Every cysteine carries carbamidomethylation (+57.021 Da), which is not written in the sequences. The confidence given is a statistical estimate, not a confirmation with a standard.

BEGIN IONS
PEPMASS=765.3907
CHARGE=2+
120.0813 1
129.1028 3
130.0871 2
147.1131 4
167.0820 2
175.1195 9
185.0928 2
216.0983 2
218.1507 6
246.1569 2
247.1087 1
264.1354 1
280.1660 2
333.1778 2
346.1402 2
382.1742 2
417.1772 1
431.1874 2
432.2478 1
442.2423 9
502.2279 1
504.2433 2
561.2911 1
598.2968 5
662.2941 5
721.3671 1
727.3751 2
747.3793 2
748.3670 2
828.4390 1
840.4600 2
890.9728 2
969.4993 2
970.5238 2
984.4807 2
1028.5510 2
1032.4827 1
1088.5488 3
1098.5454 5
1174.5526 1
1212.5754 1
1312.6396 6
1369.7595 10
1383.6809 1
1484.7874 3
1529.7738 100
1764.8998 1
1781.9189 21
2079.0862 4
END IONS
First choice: GRLN[Deamidated]GEVIEEVDAK
ID confidence: probable, 95%
Mods: deamidation on N4
Chemical formula: C64H108N18O25
Monoisotopic mass: 1528.7733 Da
Intensity explained: 19%
Bond coverage: 8 of 13
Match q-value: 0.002
Precursor neutral mass: 1528.767 Da
Residues the ladder does not order: G1-N4, G5-V7
Matched peaks:
b4: 442.2423
b12: 1312.6396
y2: 218.1507
b10: 1098.5454
y1: 147.1131
y1-H2O: 129.1028
y10: 1088.5488
b7: 727.3751
b8: 840.4600
y3: 333.1778
b9: 969.4993
y1-NH3: 130.0871
y4: 432.2478
y5: 561.2911
b13: 1383.6809

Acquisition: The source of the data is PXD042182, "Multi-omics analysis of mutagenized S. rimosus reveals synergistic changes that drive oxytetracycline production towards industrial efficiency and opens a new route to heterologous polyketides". Sample origin: Streptomyces rimosus subsp. rimosus. Sample conditions: material: cells. The protease used was trypsin. Measurements were performed with Q Exactive HF as the instrument. Fragments with a clear isotope pattern were recalculated as singly charged ions.